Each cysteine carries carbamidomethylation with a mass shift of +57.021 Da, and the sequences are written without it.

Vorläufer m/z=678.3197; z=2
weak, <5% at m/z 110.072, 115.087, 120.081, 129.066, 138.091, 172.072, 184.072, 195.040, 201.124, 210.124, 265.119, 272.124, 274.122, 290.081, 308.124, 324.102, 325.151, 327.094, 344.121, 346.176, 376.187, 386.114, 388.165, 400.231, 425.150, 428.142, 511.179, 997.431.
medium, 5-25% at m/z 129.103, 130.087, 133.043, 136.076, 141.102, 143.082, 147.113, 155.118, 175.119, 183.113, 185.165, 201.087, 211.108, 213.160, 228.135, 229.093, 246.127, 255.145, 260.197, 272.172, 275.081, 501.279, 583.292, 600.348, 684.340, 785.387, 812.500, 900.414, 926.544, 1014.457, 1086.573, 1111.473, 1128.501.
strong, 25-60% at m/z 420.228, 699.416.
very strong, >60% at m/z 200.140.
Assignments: 147.113 y1, 260.197 y2, 420.228 y3, 583.292 y4, 684.340 y5, 785.387 y6, 900.414 y7, 1014.457 y8, 1128.501 y9, 228.135 b2, 129.103 y1-H2O, 130.087 y1-NH3, 997.431 y8-NH3, 1111.473 y9-NH3, 210.124 b2-H2O, 211.108 b2-NH3, 325.151 b3-NH3, 200.140 a2, 229.093 internal NN, 246.127 internal CI-CO, 265.119 internal TY, 274.122 internal CI, 324.102 internal YC, 344.121 internal NND, 425.150 internal TYC, 133.043 C(cam) immonium, 136.076 Y immonium
Candidates:
1) NINNDTTYCIK, 0.99
PTMs: only the fixed ones
Chemical formula: C56H90N16O21S
Monoisotopic mass: 1354.6187 Da
Cleavages seen: 9 of 10
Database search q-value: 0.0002
Protein: Endoribonuclease LACTB2 (Lactb2, Q99KR3)
Species: Mus musculus
Measured neutral mass: 1354.625 Da

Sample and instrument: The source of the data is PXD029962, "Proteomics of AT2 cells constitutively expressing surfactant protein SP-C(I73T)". The sample under study is from Mus musculus. Conditions of this sample: strain: C57BL/6J; material: isolated lung alveolar type 2 cells; genotype: Sftpc I73T knock-in (I73T/CreERT). Digestion protease: trypsin. The fragmentation method was HCD, and the measurements were made on Q Exactive HF.